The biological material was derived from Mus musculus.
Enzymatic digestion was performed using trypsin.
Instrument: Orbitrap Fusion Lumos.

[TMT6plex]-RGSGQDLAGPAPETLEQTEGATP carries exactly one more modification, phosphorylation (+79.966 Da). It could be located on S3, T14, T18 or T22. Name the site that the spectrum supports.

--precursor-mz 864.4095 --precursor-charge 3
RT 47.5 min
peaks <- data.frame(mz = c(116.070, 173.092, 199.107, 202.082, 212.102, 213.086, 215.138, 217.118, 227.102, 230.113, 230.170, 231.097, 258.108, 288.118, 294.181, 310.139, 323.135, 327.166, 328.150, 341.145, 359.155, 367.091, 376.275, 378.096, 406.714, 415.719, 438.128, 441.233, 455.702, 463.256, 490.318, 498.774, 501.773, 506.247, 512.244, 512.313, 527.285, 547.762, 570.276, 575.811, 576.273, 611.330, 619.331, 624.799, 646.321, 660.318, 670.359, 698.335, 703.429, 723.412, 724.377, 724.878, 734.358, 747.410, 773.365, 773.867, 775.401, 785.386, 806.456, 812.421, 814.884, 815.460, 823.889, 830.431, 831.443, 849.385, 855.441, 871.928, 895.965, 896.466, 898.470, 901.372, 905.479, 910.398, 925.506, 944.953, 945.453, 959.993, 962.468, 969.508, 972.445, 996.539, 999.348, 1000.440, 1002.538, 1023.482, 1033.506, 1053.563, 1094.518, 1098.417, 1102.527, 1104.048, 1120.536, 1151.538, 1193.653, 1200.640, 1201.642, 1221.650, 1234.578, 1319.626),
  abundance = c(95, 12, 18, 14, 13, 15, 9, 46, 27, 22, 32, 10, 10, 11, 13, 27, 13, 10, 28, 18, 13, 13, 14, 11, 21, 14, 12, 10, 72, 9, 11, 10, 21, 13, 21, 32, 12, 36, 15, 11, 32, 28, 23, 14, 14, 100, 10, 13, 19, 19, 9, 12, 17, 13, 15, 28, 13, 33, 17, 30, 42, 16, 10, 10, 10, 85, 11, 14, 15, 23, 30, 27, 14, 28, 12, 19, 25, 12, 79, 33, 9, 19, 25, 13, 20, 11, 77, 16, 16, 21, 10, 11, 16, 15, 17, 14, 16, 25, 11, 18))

There is a fit between b6²⁺ at 455.702, b8²⁺ at 547.762 and b11²⁺ at 660.318 and S3, and none between b6²⁺ at 455.702, b8²⁺ at 547.762 and b11²⁺ at 660.318 and T14. Localization to S3 is in line with b6²⁺ at 455.702, b8²⁺ at 547.762 and b11²⁺ at 660.318; localization to T18 is not. A fit to y2 at 217.118, b6²⁺ at 455.702 and b11²⁺ at 660.318 is obtained with S3 and not with T22. With the modification at S3, the peptide reads [TMT6plex]-RGS[Phospho]GQDLAGPAPETLEQTEGATP.

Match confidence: confident
Fragment ions:
- y1, 116.07
- internal-AT, 173.09
- y2-H2O, 199.11
- internal-QT-H2O, 212.10
- internal-ET-H2O, 213.09
- internal-TL, 215.14
- y2, 217.12
- internal-PE, 227.10
- internal-QT, 230.11
- intact tag, 230.17
- internal-ET, 231.10
- internal-EQ, 258.11
- internal-TEG, 288.12
- internal-PET-H2O, 310.14
- y4-H2O, 327.17
- internal-PET, 328.15
- internal-EQT-H2O, 341.15
- internal-EQT, 359.16
- b6-H3PO4²⁺, 406.71
- internal-PETL, 441.23
- b6²⁺, 455.70
- b7-H3PO4²⁺, 463.26
- b8-H3PO4²⁺, 498.77
- b7²⁺, 512.24
- b3-H3PO4, 512.31
- b9-H3PO4²⁺, 527.29
- b8²⁺, 547.76
- internal-PETLE, 570.28
- b10-H3PO4²⁺, 575.81
- b9²⁺, 576.27
- b11-H3PO4²⁺, 611.33
- b10²⁺, 624.80
- b11²⁺, 660.32
- internal-PETLEQ, 698.34
- b13-H3PO4²⁺, 724.38
- b13-H3PO4²⁺ iso1, 724.88
- b13²⁺, 773.37
- b6-H3PO4, 812.42
- b14-H2O²⁺, 814.88
- b14²⁺, 823.89
- b15-H3PO4²⁺, 831.44
- b16-H3PO4²⁺, 895.97
- b16-H3PO4²⁺ iso1, 896.47
- b6, 910.40
- b7-H3PO4, 925.51
- b16²⁺, 944.95
- y9, 945.45
- b17-H3PO4²⁺, 959.99
- b8-H3PO4, 996.54
- b7, 1023.48
- b9-H3PO4, 1053.56
- b8, 1094.52
- b9, 1151.54
- b11-H3PO4, 1221.65
- b11, 1319.63